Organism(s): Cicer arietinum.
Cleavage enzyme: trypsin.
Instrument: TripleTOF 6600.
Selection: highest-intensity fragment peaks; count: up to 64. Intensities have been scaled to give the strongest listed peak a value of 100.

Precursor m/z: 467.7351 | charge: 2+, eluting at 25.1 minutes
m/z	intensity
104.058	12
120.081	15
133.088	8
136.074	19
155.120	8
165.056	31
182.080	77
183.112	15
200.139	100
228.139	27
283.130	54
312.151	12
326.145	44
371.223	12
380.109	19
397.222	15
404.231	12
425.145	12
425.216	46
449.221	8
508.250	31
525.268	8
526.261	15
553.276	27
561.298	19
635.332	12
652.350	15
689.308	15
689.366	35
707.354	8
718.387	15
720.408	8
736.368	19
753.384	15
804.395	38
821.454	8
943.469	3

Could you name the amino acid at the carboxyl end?
Tyrosine [Y].

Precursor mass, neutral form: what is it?
Subtract 1.00728 from the m/z and multiply the result by 2: 933.456 Da.

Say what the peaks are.
imm. Y at 136.074; y_1 at 182.080; a_2 at 200.139; b_2 at 228.139; y_2 at 283.130; PNN internal at 326.145; PNNV internal at 425.216; b_5 at 553.276; b_6 at 652.350; b_7-NH3 at 736.368; b_7 at 753.384

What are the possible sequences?
NLPNNVTY [90%]